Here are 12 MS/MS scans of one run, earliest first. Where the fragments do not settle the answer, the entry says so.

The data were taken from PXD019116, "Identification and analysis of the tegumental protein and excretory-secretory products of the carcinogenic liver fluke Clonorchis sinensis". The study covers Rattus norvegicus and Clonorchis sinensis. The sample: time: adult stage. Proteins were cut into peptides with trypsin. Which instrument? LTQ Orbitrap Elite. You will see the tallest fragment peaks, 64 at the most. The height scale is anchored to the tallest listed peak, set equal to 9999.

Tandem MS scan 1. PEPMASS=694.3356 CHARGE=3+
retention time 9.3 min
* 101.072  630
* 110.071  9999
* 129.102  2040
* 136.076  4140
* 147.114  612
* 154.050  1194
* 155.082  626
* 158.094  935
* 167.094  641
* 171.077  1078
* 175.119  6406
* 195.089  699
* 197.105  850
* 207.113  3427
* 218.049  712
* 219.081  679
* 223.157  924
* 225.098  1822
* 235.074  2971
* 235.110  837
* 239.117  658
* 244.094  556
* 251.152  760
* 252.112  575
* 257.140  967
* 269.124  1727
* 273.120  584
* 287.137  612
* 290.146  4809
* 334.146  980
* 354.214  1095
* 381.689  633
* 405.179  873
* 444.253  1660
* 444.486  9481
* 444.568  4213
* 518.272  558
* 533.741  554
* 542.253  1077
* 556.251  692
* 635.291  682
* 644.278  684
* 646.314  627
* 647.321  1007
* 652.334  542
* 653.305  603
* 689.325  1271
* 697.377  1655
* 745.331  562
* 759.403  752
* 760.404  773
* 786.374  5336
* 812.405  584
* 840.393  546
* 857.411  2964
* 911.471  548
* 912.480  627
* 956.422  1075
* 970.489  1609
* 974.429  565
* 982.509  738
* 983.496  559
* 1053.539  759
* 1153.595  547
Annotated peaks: {"175.12": "y1 +R", "290.15": "y2 +D", "405.18": "y3 +D", "689.33": "y6 +GNI", "786.37": "y7 +P", "857.41": "y8 +A", "970.49": "y9 +L", "235.11": "b2 +AY", "644.28": "b6", "745.33": "b7 +T", "974.43": "b9 +QT", "556.25": "b10++ +H", "158.09": "y1-NH3", "273.12": "y2-NH3", "840.39": "y8-NH3", "956.42": "b9-H2O", "207.11": "a2", "155.08": "int PG", "167.09": "int HG-CO", "195.09": "int HG", "197.11": "int SH-CO", "223.16": "int HL-CO", "225.10": "int SH", "251.15": "int HL", "269.12": "int PGN", "287.14": "int GQT", "101.07": "immonium Q", "110.07": "immonium H", "136.08": "immonium Y"}
Peptide candidates:
1. AYSHGQTQTHLAPGNIDDR - high, 99%
Mods: none | Theoretical neutral mass: 2079.9722 Da | Backbone bonds with an ion: 11 of 18 | Precursor neutral mass: 2079.985 Da

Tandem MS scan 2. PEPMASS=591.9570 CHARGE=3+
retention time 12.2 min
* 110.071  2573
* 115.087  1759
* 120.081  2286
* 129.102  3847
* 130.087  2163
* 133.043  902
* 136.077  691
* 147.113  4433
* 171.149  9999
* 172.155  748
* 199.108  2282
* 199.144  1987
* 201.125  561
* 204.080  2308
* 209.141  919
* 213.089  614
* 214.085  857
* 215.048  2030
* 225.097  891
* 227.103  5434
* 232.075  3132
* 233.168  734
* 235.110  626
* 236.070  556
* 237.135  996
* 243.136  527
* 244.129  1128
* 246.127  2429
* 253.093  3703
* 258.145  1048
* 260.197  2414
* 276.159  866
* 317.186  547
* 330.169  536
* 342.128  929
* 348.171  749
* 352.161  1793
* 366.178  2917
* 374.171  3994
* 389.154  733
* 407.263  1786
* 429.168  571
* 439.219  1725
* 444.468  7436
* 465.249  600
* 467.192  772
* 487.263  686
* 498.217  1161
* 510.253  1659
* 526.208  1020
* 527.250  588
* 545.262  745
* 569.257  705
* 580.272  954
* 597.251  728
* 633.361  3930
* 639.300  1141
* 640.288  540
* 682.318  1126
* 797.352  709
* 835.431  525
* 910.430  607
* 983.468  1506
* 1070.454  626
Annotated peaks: {"147.11": "y1 +K", "260.20": "y2 +L", "407.26": "y3 +F", "633.36": "y5 +PE", "317.19": "y5++", "835.43": "y7 +SD", "232.08": "b2 +AC[+57.0215]", "597.25": "b5 +LDH", "129.10": "y1-H2O", "130.09": "y1-NH3", "366.18": "y6-NH3++", "204.08": "a2", "342.13": "int DPE", "352.16": "int DHV", "374.17": "int PEF", "465.25": "int LDHV", "526.21": "int C[+57.0215]LDH", "110.07": "immonium H", "120.08": "immonium F", "133.04": "immonium C(cam)"}
Peptide candidates:
1. AC[+57.0215]LDHVDKSDPEFLK - high, 99%
Mods: carbamidomethylation on C2 | Theoretical neutral mass: 1772.8403 Da | Backbone bonds with an ion: 7 of 14 | Precursor neutral mass: 1772.849 Da

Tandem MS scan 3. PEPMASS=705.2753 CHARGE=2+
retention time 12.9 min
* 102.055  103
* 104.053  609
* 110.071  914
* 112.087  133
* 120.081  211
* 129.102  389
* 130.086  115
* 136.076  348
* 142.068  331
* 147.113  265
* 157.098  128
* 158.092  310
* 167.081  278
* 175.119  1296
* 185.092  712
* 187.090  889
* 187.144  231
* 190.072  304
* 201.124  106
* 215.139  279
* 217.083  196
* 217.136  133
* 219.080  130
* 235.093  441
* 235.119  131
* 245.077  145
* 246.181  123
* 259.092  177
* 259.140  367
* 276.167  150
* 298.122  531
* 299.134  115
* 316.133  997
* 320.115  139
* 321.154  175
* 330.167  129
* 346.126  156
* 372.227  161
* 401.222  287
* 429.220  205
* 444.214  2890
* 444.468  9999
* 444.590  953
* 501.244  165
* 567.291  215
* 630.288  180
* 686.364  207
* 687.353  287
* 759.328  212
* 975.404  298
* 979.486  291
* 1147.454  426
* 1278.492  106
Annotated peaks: {"175.12": "y1 +R", "501.24": "y3 +YY", "630.29": "y4 +E", "759.33": "y5 +E", "975.40": "y7 +SE", "1147.45": "y9 +GD", "1278.49": "y10 +M", "158.09": "y1-NH3", "321.15": "y2-NH3", "245.08": "b2-H2O", "235.09": "a2", "102.06": "immonium E", "104.05": "immonium M", "112.09": "immonium R-NH3", "136.08": "immonium Y"}
Peptide candidates:
1. MMGDSEEEYYR - high, 99%
Mods: none | Theoretical neutral mass: 1408.5275 Da | Backbone bonds with an ion: 7 of 10 | Precursor neutral mass: 1408.536 Da

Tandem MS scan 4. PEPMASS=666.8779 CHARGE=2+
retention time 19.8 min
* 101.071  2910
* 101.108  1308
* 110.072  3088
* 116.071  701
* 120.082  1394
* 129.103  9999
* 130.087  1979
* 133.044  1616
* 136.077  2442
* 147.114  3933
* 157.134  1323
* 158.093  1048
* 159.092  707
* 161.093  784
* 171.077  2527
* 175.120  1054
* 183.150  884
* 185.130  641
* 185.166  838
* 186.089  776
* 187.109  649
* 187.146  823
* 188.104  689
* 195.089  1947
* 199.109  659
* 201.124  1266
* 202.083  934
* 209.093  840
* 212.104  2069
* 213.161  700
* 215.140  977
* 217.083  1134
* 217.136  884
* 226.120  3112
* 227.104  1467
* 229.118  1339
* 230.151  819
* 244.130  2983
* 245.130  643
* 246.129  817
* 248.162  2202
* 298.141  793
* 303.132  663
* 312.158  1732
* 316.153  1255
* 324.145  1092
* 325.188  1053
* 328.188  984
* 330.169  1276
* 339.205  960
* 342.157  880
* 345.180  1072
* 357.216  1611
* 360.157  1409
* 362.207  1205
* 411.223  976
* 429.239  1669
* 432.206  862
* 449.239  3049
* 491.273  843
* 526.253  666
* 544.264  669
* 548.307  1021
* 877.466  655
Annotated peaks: {"147.11": "y1 +K", "248.16": "y2 +T", "362.21": "y3 +N", "449.24": "y4 +S", "548.31": "y5 +V", "877.47": "y8 +DTL", "244.13": "b2 +KD", "357.22": "b3 +L", "129.10": "y1-H2O", "130.09": "y1-NH3", "230.15": "y2-H2O", "345.18": "y3-NH3", "432.21": "y4-NH3", "226.12": "b2-H2O", "227.10": "b2-NH3", "339.21": "b3-H2O", "101.11": "a1", "298.14": "int VDT-H2O", "303.13": "int SNT", "312.16": "int DTL-H2O", "316.15": "int VDT", "328.19": "int DLV", "330.17": "int DTL", "429.24": "int LVDT"}
Peptide candidates:
1. KDLVDTLVSNTK - high, 99%
Mods: none | Theoretical neutral mass: 1331.7296 Da | Backbone bonds with an ion: 8 of 11 | Precursor neutral mass: 1331.741 Da

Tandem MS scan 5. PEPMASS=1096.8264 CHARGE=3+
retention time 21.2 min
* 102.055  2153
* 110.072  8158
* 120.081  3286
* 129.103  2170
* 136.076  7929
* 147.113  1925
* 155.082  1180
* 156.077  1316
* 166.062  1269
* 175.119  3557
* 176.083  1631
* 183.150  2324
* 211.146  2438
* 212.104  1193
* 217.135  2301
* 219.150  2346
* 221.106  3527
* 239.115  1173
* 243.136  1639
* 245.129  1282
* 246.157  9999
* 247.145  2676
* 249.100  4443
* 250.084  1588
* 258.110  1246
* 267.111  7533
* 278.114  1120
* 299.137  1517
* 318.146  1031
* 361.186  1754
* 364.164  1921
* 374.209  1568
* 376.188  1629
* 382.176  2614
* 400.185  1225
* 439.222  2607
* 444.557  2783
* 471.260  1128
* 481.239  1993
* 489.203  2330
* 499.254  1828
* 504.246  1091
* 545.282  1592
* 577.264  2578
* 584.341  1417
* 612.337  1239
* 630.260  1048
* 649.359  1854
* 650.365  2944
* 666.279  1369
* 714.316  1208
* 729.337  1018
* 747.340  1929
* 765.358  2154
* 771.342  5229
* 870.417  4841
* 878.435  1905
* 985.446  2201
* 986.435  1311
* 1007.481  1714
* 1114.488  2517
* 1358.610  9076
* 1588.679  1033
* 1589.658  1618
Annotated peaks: {"175.12": "y1 +R", "246.16": "y2 +A", "361.19": "y3 +D", "577.26": "y5 +SE", "714.32": "y6 +H", "771.34": "y7 +G", "870.42": "y8 +V", "985.45": "y9 +D", "1114.49": "y10 +E", "1358.61": "y12 +PF", "1588.68": "y14 +TE", "267.11": "b2 +EH", "364.16": "b3 +P", "666.28": "b7", "765.36": "b8 +V", "878.44": "b9 +L", "1007.48": "b10 +E", "504.25": "b10++", "249.10": "b2-H2O", "747.34": "b8-H2O", "102.06": "a1", "239.12": "a2", "155.08": "int PG", "212.10": "int PGG", "217.14": "int PF-CO", "243.14": "int LE", "245.13": "int PF", "258.11": "int EQ", "278.11": "int GGY", "299.14": "int PGGS", "400.19": "int PGGST", "489.20": "int PFED", "499.25": "int PGGSTV", "110.07": "immonium H", "120.08": "immonium F", "136.08": "immonium Y"}
Peptide candidates:
1. EHPGGSTVLEEQSGGYATEPFEDVGHSEDAR isolated at M+1 - fairly high, 95%
2. EHPGGSTVLEEQ[+0.9840]SGGYATEPFEDVGHSEDAR - very low, 5%
The extra dalton could be deamidation or an isotope peak.
Mods: none | Theoretical neutral mass: 3286.4287 Da | Backbone bonds with an ion: 17 of 30 | Precursor neutral mass: 3287.457 Da (M+1 peak)

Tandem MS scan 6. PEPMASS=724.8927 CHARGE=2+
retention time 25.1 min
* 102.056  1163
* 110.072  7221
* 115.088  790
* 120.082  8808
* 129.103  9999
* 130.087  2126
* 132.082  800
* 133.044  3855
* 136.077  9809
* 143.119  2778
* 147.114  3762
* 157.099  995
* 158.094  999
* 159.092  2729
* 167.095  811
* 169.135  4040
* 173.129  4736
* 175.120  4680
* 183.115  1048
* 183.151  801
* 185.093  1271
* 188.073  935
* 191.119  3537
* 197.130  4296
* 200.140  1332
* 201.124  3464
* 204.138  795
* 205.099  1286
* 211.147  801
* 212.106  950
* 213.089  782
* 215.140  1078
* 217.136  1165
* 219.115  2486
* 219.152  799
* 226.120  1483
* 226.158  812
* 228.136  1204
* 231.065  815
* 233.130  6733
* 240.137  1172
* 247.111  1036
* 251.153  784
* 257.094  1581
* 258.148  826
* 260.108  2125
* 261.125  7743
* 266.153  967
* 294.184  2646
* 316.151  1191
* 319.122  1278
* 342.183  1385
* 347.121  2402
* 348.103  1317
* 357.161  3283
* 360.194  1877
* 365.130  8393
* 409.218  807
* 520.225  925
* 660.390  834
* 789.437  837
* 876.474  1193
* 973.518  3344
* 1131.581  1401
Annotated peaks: {"175.12": "y1 +R", "660.39": "y5", "789.44": "y6 +E", "876.47": "y7 +S", "973.52": "y8 +P", "1131.58": "y10 +GT", "219.12": "b2 +AF", "158.09": "y1-NH3", "191.12": "a2", "102.06": "immonium E", "120.08": "immonium F", "133.04": "immonium C(cam)"}
Peptide candidates:
1. AFVGTPSEVC[+57.0215]LIR - fairly high, 90%
Mods: carbamidomethylation on C10 | Theoretical neutral mass: 1447.7493 Da | Backbone bonds with an ion: 7 of 12 | Precursor neutral mass: 1447.771 Da

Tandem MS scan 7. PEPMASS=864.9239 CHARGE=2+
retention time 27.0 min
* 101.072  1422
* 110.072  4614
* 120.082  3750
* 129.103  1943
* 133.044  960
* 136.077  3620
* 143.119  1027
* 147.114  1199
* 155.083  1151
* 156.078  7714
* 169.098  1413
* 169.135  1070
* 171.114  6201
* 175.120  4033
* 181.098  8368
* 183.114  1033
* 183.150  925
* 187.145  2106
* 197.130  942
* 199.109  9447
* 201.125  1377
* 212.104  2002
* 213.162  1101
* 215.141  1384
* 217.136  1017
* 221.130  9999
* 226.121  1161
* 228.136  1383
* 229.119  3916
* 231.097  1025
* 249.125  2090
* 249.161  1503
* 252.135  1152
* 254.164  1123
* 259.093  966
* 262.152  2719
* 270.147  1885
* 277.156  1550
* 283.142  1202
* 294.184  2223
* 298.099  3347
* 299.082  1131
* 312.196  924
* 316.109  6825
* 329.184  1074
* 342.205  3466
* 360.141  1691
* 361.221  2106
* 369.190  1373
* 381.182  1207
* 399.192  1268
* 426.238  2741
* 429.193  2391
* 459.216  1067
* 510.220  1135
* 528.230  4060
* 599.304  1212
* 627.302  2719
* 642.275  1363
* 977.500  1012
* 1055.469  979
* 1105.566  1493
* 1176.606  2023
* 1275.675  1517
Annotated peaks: {"156.08": "y1 +H", "316.11": "y2 +C[+57.0215]", "429.19": "y3 +I", "249.13": "b2 +TF", "298.10": "y2-H2O", "221.13": "a2", "252.14": "int PAT-H2O", "270.15": "int PAT", "283.14": "int NPA", "294.18": "int PTI-H2O", "312.20": "int PTI", "329.18": "int TIN", "342.21": "int EVI", "360.14": "int TEE", "399.19": "int PATE", "426.24": "int PTIN", "528.23": "int PATEE", "627.30": "int PATEEV", "110.07": "immonium H", "120.08": "immonium F", "133.04": "immonium C(cam)"}
Peptide candidates:
1. TFPTINPATEEVIC[+57.0215]H - low, 55%
Precursor neutral mass: 1727.833 Da

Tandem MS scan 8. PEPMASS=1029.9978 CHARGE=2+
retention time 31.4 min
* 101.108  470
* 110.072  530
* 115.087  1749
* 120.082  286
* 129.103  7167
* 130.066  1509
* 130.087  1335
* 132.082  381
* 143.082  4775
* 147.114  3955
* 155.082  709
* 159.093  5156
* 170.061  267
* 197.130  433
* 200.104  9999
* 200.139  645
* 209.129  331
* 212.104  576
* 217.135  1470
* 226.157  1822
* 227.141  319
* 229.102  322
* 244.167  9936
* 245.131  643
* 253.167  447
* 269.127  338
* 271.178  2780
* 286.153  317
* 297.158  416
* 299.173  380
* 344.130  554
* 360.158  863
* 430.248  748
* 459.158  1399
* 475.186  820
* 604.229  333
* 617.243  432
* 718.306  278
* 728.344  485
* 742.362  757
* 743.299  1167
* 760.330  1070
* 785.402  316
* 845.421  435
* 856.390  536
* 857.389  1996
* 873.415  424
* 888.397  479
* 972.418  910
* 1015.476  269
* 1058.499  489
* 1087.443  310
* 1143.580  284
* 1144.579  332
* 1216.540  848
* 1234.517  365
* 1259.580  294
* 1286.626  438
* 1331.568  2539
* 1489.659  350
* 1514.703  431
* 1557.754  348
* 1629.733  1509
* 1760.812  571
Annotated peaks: {"147.11": "y1 +K", "244.17": "y2 +P", "430.25": "y3 +W", "888.40": "y7", "1286.63": "y10 +ERI", "1760.81": "y14", "143.08": "b2 +AA", "200.10": "b3 +G", "299.17": "b4 +V", "1058.50": "b10", "1514.70": "b14", "1629.73": "b15 +D", "129.10": "y1-H2O", "130.09": "y1-NH3", "226.16": "y2-H2O", "227.14": "y2-NH3", "115.09": "a2", "271.18": "a4", "197.13": "int VP", "217.14": "int PF-CO", "229.10": "int PM", "245.13": "int PF", "286.15": "int ER", "344.13": "int PMD", "360.16": "int PFD", "459.16": "int PMDD", "475.19": "int PFDD", "604.23": "int PFDDE", "760.33": "int PFDDER", "101.11": "immonium K", "120.08": "immonium F", "159.09": "immonium W"}
Peptide candidates:
1. AAGVPFDDERIPMDDWPK - high, 99%
Mods: none | Theoretical neutral mass: 2057.9517 Da | Backbone bonds with an ion: 10 of 17 | Precursor neutral mass: 2057.981 Da

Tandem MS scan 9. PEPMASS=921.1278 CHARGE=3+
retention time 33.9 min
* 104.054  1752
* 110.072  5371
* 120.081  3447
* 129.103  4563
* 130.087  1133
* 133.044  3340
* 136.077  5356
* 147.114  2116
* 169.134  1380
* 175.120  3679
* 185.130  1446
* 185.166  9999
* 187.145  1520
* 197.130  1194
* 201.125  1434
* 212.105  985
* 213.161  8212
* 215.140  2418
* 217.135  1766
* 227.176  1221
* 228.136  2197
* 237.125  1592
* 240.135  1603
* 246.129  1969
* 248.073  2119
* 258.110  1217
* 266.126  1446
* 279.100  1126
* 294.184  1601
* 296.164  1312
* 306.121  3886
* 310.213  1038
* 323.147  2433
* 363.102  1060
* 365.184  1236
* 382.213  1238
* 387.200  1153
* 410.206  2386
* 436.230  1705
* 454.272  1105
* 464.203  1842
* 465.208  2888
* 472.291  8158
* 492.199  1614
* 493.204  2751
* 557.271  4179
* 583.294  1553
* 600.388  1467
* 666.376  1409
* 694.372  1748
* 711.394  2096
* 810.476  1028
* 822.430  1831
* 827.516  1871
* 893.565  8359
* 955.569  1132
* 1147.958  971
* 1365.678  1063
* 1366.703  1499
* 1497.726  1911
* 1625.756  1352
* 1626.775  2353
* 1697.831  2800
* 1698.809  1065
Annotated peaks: {"175.12": "y1 +R", "472.29": "y4 +PVT", "600.39": "y5 +K", "827.52": "y7 +NL", "955.57": "y8 +Q", "1365.68": "y11 +C[+57.0215]SY", "1625.76": "y13 +EM", "213.16": "b2 +VL", "454.27": "y4-H2O", "228.14": "y4-NH3++", "810.48": "y7-NH3", "185.17": "a2", "493.20": "int SYQN", "104.05": "immonium M", "133.04": "immonium C(cam)", "136.08": "immonium Y"}
Peptide candidates:
1. VLLTYDSC[+57.0215]LAEMC[+57.0215]SYQNLKPVTR - fairly high, 90%
Mods: carbamidomethylation on C8 and carbamidomethylation on C13 | Theoretical neutral mass: 2760.3285 Da | Backbone bonds with an ion: 8 of 22 | Precursor neutral mass: 2760.362 Da

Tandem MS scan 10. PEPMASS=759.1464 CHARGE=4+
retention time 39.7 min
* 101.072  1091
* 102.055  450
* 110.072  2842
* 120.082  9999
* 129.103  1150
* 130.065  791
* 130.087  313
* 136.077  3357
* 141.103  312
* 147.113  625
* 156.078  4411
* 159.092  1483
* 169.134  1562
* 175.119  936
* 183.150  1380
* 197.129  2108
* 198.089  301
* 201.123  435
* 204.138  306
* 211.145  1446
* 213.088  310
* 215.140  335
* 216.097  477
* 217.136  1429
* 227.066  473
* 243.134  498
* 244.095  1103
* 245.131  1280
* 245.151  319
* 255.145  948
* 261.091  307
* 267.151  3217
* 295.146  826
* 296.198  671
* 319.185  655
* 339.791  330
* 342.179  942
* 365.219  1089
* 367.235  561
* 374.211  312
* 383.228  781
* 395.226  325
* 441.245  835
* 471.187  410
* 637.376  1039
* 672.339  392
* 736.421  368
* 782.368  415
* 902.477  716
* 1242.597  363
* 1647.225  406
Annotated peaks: {"156.08": "y1 +H", "255.15": "y2 +V", "342.18": "y3 +S", "441.25": "y4 +V", "637.38": "y6 +PV", "319.19": "y6++", "295.15": "b2 +FF", "782.37": "b6", "267.15": "a2", "169.13": "int PV-CO", "183.15": "int PL-CO", "197.13": "int PV", "201.12": "int SL", "211.15": "int PL", "213.09": "int DP", "217.14": "int PF-CO", "244.10": "int QD", "245.13": "int PF", "296.20": "int PVV", "374.21": "int PLY", "383.23": "int PVVS", "101.07": "immonium Q", "102.06": "immonium E", "110.07": "immonium H", "120.08": "immonium F", "136.08": "immonium Y"}
Peptide candidates:
1. FFQDPFPLYPGEHLHGSVQSLPVVSVH - low, 60%
Precursor neutral mass: 3032.556 Da

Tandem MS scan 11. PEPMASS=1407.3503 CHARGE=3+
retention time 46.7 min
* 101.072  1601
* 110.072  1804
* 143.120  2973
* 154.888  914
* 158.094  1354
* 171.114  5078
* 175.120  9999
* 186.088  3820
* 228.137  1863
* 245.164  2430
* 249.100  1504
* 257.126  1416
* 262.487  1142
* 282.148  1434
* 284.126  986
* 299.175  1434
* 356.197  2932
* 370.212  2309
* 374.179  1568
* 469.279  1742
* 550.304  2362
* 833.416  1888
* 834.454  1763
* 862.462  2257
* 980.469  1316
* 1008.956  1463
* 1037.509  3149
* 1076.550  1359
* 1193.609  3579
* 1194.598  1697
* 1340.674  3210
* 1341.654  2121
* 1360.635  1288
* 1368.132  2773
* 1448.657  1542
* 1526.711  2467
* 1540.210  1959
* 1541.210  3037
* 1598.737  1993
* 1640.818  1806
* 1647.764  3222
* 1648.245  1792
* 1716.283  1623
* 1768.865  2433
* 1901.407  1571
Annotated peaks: {"175.12": "y1 +R", "550.30": "y4 +FLD", "833.42": "y7 +GPE", "980.47": "y8 +F", "1037.51": "y9 +G", "1193.61": "y11 +GV", "1340.67": "y12 +F", "1768.87": "y15 +EIW", "171.11": "b2 +AV", "228.14": "b3 +G", "356.20": "b4 +Q", "469.28": "b5 +L", "862.46": "b8 +QQH", "1076.55": "b10 +VD", "158.09": "y1-NH3", "143.12": "a2", "186.09": "int GQ", "257.13": "int QQ", "282.15": "int PPS", "284.13": "int GPE", "299.18": "int GQL", "370.21": "int QLQ", "101.07": "immonium Q", "110.07": "immonium H"}
Peptide candidates:
1. AVGQLQQHVDAIC[+57.0215]PPSM[+15.9949]RDESDEIWFGVGFGPEFLDR isolated at M+1 - medium, 75%
2. AVGQLQQHVDAIC[+57.0215]PPSMRDESDEIW[+15.9949]FGVGFGPEFLDR isolated at M+1 - very low, 10%
The fragments leave the site open.
Precursor neutral mass: 4219.029 Da (M+1 peak)

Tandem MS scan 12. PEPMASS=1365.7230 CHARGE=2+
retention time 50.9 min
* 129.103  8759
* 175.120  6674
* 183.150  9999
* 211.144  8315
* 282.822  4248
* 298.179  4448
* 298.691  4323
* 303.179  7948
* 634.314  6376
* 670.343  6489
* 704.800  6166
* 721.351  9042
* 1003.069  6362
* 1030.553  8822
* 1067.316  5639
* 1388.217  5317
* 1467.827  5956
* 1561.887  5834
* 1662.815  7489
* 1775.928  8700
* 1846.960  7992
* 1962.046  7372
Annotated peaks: {"175.12": "y1 +R", "303.18": "y2 +Q", "634.31": "y5 +TTE", "721.35": "y6 +S", "1030.55": "y9 +PLV", "1775.93": "y15", "1846.96": "y16 +A", "211.14": "b2 +PL", "298.18": "b3 +S", "670.34": "b6 +KDE", "183.15": "a2"}
Peptide candidates:
1. PLSKDEVDALFEELNPLVSTTEQR - fairly high, 90%
Mods: none | Theoretical neutral mass: 2729.3760 Da | Backbone bonds with an ion: 10 of 23 | Precursor neutral mass: 2729.431 Da